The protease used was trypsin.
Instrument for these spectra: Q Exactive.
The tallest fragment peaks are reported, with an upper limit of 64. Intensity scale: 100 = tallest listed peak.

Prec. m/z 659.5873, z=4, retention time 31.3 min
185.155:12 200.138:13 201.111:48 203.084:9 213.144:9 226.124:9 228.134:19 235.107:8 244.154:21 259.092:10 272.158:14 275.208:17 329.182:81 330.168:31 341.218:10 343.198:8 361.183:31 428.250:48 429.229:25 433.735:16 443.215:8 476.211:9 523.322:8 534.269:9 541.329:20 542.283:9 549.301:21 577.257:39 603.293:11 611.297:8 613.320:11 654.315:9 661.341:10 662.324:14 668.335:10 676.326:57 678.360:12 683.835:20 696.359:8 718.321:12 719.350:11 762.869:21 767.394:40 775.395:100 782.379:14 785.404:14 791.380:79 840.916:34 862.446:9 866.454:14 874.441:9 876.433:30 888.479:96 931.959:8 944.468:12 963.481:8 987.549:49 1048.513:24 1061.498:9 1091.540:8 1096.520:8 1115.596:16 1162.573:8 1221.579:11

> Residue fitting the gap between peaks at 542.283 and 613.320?
The spacing comes out at 71.037. That corresponds to alanine (A), residue mass 71.037.

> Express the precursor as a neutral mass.
2634.320 Da, found by subtracting 1.00728 from the m/z and multiplying the difference by 4.

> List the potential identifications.
VAEEIAATVAVGSAGFAFHEHHEKK - 0.99

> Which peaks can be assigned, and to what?
y2 275.208 | y5 678.360 | y7 944.468 | y8 1091.540 | y9 1162.573 | y11^2+ 683.835 | y12^2+ 719.350 | y13^2+ 762.869 | y14^2+ 791.380 | y15^2+ 840.916 | y16^2+ 876.433 | b5 542.283 | b6 613.320 | b8 785.404 | y5-NH3 661.341 | y14-H2O^2+ 782.379 | b8-H2O 767.394 | b9-H2O 866.454 | a3 272.158 | internal AVG 228.134 | internal AATV 343.198 | internal AEEI 443.215

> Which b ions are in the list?
b5, b6 and b8.